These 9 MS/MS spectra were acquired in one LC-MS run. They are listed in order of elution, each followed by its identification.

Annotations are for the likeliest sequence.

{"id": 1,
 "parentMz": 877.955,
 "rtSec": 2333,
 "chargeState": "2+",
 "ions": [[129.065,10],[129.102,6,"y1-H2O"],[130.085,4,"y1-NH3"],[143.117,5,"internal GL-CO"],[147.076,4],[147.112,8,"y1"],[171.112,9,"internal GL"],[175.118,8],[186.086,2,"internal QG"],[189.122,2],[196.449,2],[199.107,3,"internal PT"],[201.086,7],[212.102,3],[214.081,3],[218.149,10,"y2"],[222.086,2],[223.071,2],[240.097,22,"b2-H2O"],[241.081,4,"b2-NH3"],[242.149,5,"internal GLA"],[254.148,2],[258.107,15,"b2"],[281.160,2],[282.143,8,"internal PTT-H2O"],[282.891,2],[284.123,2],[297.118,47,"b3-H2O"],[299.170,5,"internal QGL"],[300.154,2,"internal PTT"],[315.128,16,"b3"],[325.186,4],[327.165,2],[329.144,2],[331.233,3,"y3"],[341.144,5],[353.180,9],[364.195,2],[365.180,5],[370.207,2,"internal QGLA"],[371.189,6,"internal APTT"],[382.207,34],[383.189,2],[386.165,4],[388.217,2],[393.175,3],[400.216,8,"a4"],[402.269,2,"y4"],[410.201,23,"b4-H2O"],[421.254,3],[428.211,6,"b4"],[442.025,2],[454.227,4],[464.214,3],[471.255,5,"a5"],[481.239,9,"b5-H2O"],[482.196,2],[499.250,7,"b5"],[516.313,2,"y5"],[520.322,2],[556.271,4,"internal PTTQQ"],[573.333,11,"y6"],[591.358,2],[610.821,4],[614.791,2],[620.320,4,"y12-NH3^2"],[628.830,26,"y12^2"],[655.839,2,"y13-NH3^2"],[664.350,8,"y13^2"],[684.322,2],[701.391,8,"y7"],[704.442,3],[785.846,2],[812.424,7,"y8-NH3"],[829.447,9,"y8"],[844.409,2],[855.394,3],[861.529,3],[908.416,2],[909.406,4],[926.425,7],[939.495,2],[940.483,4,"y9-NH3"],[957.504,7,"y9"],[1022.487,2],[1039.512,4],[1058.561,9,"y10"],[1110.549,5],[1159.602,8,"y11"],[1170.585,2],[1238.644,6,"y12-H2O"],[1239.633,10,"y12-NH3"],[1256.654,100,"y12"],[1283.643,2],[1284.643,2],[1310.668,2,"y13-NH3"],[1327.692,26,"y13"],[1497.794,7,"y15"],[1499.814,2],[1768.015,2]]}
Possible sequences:
- EQGLAPTTQQQGNALAK [99%]
Share of listed intensity explained: 72% | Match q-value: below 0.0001 | Protein: Rho-related GTP-binding protein RhoG (rhogd, A0A671WF54)

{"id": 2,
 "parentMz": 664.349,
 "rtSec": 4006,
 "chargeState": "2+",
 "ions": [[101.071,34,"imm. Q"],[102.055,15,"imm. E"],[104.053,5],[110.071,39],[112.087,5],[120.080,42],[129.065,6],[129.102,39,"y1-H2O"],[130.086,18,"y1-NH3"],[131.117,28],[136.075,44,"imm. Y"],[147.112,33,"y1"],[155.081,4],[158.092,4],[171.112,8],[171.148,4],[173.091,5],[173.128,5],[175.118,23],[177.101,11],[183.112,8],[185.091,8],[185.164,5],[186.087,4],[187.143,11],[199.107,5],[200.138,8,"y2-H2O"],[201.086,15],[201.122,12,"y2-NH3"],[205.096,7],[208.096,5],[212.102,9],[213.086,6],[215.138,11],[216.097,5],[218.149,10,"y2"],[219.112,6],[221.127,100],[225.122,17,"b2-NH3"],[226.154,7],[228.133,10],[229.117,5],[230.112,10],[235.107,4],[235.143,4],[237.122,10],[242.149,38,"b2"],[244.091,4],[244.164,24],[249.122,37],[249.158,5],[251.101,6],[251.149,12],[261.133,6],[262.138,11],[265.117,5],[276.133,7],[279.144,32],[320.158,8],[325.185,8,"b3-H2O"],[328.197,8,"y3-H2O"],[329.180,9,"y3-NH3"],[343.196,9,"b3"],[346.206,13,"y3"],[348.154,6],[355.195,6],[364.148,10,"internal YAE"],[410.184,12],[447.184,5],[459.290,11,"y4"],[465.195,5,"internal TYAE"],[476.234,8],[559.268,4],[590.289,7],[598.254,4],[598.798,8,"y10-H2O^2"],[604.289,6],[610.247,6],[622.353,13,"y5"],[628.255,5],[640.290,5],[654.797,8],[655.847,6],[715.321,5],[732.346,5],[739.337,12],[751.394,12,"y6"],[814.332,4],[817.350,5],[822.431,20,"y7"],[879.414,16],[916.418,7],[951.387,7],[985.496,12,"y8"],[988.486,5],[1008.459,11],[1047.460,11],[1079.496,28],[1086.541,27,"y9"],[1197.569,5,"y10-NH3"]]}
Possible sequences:
- IQTYAEYIQAK [99%]
Share of listed intensity explained: 35% | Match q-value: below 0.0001 | Protein: Poly(A)-specific ribonuclease PARN (PARN, A0A671TQS3)

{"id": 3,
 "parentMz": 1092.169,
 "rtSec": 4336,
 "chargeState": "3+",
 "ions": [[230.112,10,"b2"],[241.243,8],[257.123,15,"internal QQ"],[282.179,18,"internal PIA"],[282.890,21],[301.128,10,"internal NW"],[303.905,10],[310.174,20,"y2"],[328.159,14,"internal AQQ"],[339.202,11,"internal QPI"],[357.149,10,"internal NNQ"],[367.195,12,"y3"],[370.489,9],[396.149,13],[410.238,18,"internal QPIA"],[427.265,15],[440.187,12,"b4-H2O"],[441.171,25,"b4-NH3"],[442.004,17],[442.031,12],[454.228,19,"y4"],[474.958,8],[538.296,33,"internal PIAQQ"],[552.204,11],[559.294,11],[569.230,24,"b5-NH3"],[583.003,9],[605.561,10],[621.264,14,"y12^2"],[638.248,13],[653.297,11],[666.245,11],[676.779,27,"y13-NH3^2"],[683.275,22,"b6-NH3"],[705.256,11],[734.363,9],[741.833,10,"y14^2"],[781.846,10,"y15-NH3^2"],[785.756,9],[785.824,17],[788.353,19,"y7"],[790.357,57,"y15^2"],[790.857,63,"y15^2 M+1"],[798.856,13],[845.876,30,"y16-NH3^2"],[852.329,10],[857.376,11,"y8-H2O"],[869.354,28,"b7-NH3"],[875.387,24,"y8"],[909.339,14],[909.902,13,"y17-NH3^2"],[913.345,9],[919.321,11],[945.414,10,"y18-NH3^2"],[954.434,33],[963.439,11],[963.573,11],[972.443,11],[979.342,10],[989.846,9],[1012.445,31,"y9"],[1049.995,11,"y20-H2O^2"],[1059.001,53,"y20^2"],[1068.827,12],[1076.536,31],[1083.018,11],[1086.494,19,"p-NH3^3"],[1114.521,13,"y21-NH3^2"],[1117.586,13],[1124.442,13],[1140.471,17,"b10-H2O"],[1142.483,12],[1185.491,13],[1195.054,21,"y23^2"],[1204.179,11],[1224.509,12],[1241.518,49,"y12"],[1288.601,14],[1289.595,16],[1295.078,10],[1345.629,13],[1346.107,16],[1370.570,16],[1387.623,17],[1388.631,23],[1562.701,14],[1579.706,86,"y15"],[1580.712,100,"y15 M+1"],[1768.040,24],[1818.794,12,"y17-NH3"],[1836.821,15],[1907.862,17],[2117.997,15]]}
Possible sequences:
- QTNNQNWGSQPIAQQPLQGGDHSGNYSGYK [90%]
Share of listed intensity explained: 58% | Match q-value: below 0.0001 | Protein: Synaptotagmin binding, cytoplasmic RNA interacting protein (SYNCRIP, A0A671U0E9)

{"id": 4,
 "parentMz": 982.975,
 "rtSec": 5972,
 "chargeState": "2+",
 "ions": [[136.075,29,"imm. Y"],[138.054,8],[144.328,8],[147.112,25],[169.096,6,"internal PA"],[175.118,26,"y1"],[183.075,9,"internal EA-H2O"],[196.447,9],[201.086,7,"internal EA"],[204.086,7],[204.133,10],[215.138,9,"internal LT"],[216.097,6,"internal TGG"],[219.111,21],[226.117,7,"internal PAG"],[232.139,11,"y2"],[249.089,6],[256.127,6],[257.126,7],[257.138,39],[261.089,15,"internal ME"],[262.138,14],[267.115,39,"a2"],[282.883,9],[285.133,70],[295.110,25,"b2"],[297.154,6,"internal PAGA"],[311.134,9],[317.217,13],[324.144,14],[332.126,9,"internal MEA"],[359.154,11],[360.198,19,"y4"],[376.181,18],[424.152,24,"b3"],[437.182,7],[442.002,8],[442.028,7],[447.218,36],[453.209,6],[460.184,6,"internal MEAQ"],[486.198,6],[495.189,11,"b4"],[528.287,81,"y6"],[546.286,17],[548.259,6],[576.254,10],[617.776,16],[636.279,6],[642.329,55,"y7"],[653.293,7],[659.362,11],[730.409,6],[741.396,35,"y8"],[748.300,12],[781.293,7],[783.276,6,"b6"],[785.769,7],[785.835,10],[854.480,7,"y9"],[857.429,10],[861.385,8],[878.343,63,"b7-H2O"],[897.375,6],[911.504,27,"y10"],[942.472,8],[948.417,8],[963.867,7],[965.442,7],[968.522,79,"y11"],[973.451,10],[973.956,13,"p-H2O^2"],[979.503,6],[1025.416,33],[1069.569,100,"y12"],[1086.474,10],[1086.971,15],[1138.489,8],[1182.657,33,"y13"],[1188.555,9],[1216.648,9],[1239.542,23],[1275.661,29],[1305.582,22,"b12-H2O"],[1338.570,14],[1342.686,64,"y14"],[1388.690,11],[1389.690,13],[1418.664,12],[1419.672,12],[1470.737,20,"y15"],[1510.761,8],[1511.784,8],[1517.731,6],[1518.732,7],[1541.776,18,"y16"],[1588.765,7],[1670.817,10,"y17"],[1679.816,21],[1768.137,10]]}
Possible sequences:
- YMEAQC[Carbamidomethyl]LTGGLVNPAGAGR [90%]
Share of listed intensity explained: 52% | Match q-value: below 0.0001 | Protein: Envoplakin-like (LOC115575925, A0A671TZM8)
Probably co-isolated: GC[Carbamidomethyl]TM[Oxidation]YVTLFPC[Carbamidomethyl]NEC[Carbamidomethyl]AK [z=2] - y1 147.112, y6 781.293, y8 1025.416, y9 1138.489, y10 1239.542

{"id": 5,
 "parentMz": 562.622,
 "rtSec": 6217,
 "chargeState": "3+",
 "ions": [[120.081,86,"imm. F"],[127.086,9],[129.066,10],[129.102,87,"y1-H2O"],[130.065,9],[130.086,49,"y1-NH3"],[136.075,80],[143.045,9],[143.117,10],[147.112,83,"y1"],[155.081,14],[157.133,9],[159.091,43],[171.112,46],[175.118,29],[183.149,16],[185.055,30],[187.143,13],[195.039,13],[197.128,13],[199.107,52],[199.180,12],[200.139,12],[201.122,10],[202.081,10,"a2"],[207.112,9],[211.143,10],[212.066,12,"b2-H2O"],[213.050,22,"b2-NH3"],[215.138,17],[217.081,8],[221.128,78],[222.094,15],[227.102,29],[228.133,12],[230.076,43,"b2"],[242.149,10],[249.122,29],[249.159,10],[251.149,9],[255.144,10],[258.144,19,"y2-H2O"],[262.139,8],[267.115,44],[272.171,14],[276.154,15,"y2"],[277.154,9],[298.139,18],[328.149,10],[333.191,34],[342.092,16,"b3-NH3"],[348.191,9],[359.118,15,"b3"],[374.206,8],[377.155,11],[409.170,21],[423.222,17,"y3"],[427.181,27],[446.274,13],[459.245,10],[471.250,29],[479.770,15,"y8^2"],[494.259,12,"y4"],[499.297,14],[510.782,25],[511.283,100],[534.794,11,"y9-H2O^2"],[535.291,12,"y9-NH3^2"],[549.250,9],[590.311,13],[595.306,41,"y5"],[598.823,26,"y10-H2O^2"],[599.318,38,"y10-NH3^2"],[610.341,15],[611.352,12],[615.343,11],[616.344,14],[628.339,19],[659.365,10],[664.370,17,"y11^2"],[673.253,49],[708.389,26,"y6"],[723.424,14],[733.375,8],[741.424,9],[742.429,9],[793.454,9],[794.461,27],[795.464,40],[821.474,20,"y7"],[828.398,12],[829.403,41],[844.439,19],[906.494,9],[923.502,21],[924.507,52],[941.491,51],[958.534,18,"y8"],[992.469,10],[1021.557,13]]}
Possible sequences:
- DNEIQQHLITAFEK [99%]
Share of listed intensity explained: 31% | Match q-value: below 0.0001 | Protein: SKI3 subunit of superkiller complex (SKIC3, A0A671Y6Z5)

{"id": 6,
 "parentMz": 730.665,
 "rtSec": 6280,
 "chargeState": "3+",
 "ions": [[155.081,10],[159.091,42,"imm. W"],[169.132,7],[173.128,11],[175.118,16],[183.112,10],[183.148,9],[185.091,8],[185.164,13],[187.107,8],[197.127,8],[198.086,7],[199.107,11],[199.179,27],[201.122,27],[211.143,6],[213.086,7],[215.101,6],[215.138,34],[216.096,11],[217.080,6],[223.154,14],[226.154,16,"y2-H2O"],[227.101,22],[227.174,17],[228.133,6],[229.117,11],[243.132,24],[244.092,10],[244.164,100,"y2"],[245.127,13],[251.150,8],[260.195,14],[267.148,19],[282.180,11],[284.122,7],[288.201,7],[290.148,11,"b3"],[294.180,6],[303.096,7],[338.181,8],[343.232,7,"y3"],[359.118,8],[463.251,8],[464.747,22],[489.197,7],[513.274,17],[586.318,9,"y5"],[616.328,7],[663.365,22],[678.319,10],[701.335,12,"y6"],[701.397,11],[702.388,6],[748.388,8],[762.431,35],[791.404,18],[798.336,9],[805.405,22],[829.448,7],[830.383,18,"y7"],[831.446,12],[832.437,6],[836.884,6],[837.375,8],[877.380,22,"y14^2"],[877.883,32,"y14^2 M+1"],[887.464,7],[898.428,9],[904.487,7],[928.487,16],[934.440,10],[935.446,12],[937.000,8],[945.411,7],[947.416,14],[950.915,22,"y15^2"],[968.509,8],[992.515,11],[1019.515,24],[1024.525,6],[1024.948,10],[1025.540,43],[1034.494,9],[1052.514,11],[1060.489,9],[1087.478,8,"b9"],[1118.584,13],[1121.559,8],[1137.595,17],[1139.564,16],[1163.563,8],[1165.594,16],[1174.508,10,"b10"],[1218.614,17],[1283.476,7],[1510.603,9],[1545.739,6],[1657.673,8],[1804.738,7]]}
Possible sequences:
- AAFFSDRYESWEDDQVPK [99%]
Share of listed intensity explained: 23% | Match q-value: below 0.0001 | Protein: Neurobeachin (LRBA, A0A671U652)
Probably co-isolated: IEGDVKGPEVDIEGPEFDIK [z=3] - b2 243.132, y2 260.195, y6 748.388, y7 805.405, y8 934.440, b10 1024.525

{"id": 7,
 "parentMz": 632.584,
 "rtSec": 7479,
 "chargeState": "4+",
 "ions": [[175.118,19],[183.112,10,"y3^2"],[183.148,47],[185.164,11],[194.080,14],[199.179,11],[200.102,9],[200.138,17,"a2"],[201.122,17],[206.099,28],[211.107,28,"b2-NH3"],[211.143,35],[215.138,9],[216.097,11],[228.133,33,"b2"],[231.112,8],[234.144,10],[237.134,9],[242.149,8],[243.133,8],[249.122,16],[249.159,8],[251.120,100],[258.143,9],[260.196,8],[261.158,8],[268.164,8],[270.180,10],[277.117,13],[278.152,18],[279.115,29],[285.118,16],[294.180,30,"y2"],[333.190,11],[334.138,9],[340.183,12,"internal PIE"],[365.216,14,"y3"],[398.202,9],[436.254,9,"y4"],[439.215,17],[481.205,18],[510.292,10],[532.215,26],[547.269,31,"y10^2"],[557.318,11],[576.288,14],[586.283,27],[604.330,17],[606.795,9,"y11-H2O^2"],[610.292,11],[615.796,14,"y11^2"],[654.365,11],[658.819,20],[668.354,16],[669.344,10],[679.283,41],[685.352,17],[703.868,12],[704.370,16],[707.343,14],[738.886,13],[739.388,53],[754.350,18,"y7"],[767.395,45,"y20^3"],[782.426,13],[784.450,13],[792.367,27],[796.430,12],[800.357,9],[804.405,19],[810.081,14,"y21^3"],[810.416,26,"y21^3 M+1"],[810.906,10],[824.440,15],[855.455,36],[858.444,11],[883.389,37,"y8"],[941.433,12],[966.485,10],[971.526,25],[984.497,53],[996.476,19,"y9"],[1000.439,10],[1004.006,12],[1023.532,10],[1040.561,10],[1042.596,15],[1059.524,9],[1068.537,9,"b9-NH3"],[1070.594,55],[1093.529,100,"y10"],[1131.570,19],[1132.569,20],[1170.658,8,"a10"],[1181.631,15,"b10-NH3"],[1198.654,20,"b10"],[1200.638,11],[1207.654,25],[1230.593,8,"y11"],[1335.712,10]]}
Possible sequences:
- VQSQERPLFLVHPIEGC[Carbamidomethyl]TAAFK [99%]
Share of listed intensity explained: 28% | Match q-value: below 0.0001 | Protein: Fatty acid synthase (FASN, A0A671VFH0)

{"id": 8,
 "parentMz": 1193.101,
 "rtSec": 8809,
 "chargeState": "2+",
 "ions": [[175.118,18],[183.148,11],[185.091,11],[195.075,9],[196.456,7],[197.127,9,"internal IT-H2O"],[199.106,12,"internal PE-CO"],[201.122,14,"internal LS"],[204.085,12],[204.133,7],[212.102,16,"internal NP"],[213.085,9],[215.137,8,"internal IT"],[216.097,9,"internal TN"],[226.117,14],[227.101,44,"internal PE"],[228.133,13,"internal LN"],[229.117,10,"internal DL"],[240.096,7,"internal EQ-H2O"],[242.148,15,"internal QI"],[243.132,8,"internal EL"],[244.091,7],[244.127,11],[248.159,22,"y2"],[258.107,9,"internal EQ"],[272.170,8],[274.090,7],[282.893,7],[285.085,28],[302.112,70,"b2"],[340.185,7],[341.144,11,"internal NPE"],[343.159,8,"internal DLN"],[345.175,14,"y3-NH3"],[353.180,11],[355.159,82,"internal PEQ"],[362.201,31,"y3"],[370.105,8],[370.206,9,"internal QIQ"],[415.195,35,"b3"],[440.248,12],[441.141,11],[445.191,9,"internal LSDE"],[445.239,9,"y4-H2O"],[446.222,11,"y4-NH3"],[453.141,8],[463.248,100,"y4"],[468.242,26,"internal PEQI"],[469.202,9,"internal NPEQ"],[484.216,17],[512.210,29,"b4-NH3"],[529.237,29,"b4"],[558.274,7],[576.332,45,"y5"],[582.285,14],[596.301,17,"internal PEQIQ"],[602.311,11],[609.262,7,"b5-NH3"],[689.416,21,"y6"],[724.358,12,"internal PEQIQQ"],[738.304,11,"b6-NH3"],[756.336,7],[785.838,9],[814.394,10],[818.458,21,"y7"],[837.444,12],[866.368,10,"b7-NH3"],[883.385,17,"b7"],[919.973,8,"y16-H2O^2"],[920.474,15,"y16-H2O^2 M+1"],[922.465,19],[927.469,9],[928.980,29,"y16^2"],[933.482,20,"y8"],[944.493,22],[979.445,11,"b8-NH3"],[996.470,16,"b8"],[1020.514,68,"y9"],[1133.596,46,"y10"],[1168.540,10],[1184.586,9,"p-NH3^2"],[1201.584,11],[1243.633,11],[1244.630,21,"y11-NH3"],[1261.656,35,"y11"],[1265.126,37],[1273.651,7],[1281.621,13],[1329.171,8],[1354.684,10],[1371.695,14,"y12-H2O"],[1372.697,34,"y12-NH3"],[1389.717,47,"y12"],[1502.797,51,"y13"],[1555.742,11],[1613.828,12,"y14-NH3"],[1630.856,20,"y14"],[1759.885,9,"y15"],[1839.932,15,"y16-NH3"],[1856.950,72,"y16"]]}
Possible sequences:
- WDLNPEQIQQLSDELITNTK [99%]
Share of listed intensity explained: 74% | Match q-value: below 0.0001 | Protein: Thimet oligopeptidase (THOP1, A0A671VJU2)

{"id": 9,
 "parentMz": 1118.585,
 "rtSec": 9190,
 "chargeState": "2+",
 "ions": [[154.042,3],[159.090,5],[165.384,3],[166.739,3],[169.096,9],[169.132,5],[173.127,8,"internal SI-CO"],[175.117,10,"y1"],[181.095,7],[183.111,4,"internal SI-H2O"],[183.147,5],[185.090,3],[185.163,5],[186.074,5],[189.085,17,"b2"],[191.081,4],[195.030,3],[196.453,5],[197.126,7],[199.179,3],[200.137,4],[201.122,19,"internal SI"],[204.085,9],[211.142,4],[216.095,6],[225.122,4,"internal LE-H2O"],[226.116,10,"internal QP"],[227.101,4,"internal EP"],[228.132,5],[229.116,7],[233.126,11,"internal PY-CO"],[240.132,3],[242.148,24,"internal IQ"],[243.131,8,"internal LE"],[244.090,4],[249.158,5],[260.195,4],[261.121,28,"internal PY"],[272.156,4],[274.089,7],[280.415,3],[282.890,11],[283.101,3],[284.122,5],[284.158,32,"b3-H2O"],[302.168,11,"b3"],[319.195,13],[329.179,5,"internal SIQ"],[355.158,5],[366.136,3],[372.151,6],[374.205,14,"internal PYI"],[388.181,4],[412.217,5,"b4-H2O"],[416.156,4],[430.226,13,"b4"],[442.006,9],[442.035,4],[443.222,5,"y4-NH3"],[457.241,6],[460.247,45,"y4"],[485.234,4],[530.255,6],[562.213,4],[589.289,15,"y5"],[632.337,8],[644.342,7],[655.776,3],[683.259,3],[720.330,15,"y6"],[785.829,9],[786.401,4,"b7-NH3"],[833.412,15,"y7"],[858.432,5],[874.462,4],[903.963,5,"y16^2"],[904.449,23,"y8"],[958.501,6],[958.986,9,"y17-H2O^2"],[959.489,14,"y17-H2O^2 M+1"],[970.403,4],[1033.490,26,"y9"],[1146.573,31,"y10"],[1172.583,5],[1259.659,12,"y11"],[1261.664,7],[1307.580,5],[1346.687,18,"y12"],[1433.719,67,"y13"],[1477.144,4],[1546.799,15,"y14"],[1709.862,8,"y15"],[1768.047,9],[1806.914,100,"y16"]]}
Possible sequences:
- TSIQPYISSILEALMEPTSR [99%]
Share of listed intensity explained: 68% | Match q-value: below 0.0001 | Protein: Niban apoptosis regulator 2a (NIBAN2, A0A671YY42)

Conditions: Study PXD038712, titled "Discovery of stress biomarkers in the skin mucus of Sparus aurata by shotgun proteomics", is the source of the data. Sample species: Sparus aurata. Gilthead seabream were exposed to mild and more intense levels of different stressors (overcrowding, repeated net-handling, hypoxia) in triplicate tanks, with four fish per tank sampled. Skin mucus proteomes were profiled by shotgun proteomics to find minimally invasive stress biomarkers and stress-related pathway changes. Recorded for this sample: material: skin mucus; treatment: hypoxia. The protease used was trypsin. Analysis was carried out on Q Exactive.